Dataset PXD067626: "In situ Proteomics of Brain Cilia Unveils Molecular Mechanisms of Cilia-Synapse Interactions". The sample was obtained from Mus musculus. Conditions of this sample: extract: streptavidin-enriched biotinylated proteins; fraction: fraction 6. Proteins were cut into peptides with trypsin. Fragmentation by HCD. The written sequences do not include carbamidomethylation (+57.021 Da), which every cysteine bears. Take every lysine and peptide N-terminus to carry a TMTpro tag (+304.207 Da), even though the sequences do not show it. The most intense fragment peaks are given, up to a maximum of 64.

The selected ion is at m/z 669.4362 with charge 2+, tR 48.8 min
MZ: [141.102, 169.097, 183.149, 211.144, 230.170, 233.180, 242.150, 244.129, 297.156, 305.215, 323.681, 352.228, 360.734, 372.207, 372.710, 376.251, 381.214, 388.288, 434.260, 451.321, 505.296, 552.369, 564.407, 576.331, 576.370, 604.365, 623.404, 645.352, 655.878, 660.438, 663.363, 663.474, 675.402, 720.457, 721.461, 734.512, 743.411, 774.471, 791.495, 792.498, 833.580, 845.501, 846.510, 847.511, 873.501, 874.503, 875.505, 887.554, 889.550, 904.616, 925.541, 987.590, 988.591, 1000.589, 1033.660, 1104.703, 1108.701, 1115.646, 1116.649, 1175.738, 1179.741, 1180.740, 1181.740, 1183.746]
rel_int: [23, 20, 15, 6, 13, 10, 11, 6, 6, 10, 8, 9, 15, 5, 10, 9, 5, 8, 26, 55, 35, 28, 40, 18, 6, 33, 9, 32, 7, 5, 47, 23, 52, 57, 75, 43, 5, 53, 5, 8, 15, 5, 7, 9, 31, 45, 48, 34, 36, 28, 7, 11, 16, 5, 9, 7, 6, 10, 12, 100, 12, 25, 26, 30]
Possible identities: {"EAVAVLK": 0.99}
PTMs: only the fixed ones
Chemical formula: C49[13C]14H110N10[15N]4O16
Theoretical neutral mass: 1336.8575 Da
Cleavages seen: 6 of 6
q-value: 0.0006
Protein match: Microtubule-associated protein 2 (Map2, P20357)
Position in protein: 101-107
Neutral mass: 1336.858 Da
Peptide ends: one end was not made by the enzyme
Interpreted peaks: 451.321 -> y1; 774.471 -> b5; 675.402 -> b4; 734.512 -> y4; 564.407 -> y2; 505.296 -> b2; 887.554 -> b6; 604.365 -> b3; 904.616 -> y6; 434.260 -> b1; 663.474 -> y3; 833.580 -> y5; 242.150 -> internal AVA; 305.215 -> whole tag; 576.370 -> a3; 660.438 -> precursor-18^2